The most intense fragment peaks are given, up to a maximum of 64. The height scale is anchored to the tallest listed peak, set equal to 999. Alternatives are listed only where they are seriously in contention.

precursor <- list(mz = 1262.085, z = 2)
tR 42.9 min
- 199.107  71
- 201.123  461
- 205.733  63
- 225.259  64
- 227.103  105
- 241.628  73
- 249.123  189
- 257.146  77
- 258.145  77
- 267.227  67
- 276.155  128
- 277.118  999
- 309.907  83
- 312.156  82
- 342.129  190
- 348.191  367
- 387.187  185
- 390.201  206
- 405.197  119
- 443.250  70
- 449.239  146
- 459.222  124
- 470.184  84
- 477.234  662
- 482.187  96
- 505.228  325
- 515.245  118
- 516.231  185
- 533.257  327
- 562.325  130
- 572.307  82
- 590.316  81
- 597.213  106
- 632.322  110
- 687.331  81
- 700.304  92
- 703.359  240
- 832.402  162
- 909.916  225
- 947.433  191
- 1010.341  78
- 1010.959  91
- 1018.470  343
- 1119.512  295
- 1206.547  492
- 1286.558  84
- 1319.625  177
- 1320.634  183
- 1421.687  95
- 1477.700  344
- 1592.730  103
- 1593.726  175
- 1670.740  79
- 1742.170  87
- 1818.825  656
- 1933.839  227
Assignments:
277.118 int. FE
477.234 b4
1818.825 y17
1206.547 y11
201.123 b2
348.191 b3
1477.700 y14
1018.470 y9
533.257 y4
505.228 int. FEID
1119.512 y10
703.359 y6
1933.839 y18
909.916 y17(2+)
390.201 int. FEI
947.433 y8
342.129 int. DPE
249.123 int. FE-CO
387.187 y3-H2O
516.231 y4-NH3
1320.634 y12 isotope
1319.625 y12
1593.726 y15 isotope
832.402 y7
449.239 a4
562.325 a5
276.155 y2
459.222 b4-H2O
405.197 y3
515.245 y4-H2O
632.322 y5
227.103 int. PE
1592.730 y15
572.307 b5-H2O
687.331 b6-H2O
590.316 b5
258.145 y2-H2O
199.107 int. PE-CO
Sequence: TVFEIDPEDGTLSTADEAVQEEK
Assignment confidence: almost certain, 99%
PTMs: none | Elemental formula: C107H167N25O45 | Calculated mass: 2522.1548 Da | Matched intensity: 86% | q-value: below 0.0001 | Species: Chaetomium thermophilum | Observed mass: 2522.155 Da | Residues whose order the peaks leave open: T1-V2, P7-E8, G10-T11, E22-K23

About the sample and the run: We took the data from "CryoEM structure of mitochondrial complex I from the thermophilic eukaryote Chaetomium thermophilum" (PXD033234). The biological material was derived from Thermochaetoides thermophila. Conditions of this sample: material: purified mitochondrial complex I. Proteins were subjected to digestion with trypsin. Fragmentation by HCD; spectra measured on Orbitrap Fusion Lumos.